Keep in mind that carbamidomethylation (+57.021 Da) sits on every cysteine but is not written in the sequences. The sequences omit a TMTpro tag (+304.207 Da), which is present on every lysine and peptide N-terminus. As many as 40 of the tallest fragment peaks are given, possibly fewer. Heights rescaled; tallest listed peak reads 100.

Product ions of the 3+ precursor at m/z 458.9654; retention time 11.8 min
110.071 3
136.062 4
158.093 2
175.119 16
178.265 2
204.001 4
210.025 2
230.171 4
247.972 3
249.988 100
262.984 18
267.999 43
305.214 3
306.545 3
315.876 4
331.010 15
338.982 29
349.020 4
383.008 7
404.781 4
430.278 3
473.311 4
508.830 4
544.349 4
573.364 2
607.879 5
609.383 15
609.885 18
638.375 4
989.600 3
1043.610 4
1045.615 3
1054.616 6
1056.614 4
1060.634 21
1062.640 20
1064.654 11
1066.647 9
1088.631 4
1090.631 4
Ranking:
1. KAHAAIR (prob. 90%)
Modified residues: only the fixed ones | Mass error: -0.6 ppm | Matched intensity: 11% | Measured neutral mass: 1373.874 Da | Residues whose order the peaks leave open: none
Ions assigned: y1 (175.119), b3^2 (473.311), b2^2 (404.781), b4^2 (508.830), y6 (638.375), b5^2 (544.349), cleaved tag (305.214), imm(H) (110.071), y4 (430.278), y1-NH3 (158.093)

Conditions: The sample comes from Mus musculus. Sample details: material: heart. enzyme=trypsin. Instrument and fragmentation method: Orbitrap Fusion Lumos, HCD.